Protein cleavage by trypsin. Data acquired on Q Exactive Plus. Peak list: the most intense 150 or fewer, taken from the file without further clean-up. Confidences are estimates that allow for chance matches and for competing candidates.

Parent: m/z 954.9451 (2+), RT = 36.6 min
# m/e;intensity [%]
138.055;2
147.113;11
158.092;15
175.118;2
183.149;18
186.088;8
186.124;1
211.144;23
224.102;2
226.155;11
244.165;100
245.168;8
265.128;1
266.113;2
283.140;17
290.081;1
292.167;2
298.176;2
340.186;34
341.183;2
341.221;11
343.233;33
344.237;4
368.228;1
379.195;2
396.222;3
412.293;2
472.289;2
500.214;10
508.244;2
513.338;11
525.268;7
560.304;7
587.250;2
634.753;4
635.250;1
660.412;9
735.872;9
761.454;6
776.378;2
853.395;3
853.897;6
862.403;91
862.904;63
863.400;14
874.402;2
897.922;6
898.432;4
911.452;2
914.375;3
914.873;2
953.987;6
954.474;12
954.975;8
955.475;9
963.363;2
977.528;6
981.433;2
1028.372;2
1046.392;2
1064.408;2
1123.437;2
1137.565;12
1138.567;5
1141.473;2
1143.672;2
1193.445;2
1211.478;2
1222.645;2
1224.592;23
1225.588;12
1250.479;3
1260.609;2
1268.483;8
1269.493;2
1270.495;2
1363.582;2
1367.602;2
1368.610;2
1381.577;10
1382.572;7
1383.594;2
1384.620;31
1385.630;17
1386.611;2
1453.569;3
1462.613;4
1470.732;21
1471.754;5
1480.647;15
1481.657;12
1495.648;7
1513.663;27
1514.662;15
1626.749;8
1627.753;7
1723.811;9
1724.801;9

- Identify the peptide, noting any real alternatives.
  NAPLEC[Carbamidomethyl]SC[Carbamidomethyl]DTTFGIVPK
Chance of being right: 0.99
Competing matches: none

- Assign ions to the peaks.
  147.113 (y1); 244.165 (y2); 343.233 (y3); 513.338 (y5); 660.412 (y6); 761.454 (y7); 977.528 (y9); 1137.565 (y10); 1224.592 (y11); 1384.620 (y12); 1513.663 (y13); 1626.749 (y14); 1723.811 (y15); 862.403 (y15++); 897.922 (y16++); 186.088 (b2); 283.140 (b3); 396.222 (b4); 525.268 (b5); 1453.569 (b13); 226.155 (y2-H2O); 1367.602 (y12-NH3); 1495.648 (y13-H2O); 853.395 (y15-H2O++); 853.897 (y15-NH3++); 265.128 (b3-H2O); 266.113 (b3-NH3); 379.195 (b4-NH3); 508.244 (b5-NH3); 158.092 (a2); 368.228 (a4); 183.149 (int PL-CO); 211.144 (int PL); 290.081 (int EC[Carbamidomethyl]); 340.186 (int PLE); 500.214 (int PLEC[Carbamidomethyl]); 587.250 (int PLEC[Carbamidomethyl]S); 245.168 (y2 isotope); 344.237 (y3 isotope); 862.904 (y15++ isotope); 863.400 (y15++ 2nd isotope); 898.432 (y16++ isotope); 1138.567 (y10 isotope); 1225.588 (y11 isotope); 1368.610 (y12-NH3 isotope); 1385.630 (y12 isotope); 1514.662 (y13 isotope); 1627.753 (y14 isotope); 1724.801 (y15 isotope)

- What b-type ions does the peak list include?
  b2, b3, b4, b5 and b13.

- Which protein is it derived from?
  Apolipophorin (NEZAVI_LOCUS2652, A0A9P0E3J0), residues 3322 to 3338.